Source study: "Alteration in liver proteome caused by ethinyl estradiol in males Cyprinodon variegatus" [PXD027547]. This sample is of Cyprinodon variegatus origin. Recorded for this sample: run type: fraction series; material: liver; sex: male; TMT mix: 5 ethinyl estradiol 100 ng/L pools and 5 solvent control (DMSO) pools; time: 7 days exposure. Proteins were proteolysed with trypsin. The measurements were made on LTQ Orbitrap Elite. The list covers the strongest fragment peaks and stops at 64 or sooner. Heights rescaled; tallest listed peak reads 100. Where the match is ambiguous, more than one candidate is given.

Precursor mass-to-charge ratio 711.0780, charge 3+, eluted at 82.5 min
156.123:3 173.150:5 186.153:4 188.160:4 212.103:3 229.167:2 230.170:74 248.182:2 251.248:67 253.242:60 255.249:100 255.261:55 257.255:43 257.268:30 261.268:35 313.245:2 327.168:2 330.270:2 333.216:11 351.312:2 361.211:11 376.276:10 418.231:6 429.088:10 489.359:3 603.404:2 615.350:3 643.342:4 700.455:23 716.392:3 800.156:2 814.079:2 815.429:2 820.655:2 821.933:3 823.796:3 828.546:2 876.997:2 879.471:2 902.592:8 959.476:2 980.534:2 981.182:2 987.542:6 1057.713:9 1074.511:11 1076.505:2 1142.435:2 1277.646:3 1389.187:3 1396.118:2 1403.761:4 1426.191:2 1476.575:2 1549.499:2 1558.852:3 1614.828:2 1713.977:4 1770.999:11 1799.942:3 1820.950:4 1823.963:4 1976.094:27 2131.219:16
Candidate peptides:
1. (+229.16)-MGPGATASGDK(+229.16)PNLK(+229.16) (0.99)
Mods: a TMT 6/10/11-plex tag on the N-terminus, a TMT 6/10/11-plex tag on K11 and a TMT 6/10/11-plex tag on K15
Calculated mass: 2130.2076 Da
Precursor mass error: +2.2 ppm
Backbone bonds with an ion: 10 of 14
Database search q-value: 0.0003
Source protein: Ras-related protein Rab-1A-like (A0A3Q2EED1)
Location: 108-122
Organism: Cyprinodon variegatus
Measured neutral mass: 2130.212 Da
Assigned peaks: 230.170 = tag ion, 333.216 = a1, 361.211 = b1, 376.276 = y1, 418.231 = b2, 489.359 = y2, 603.404 = y3, 615.350 = a5, 643.342 = b5, 700.455 = y4, 716.392 = b11^2, 815.429 = b7, 821.933 = b13^2, 876.997 = y14-18^2, 959.476 = b9, 1057.713 = y5, 1074.511 = b10, 1713.977 = y13, 1770.999 = y14, 2131.219 = prec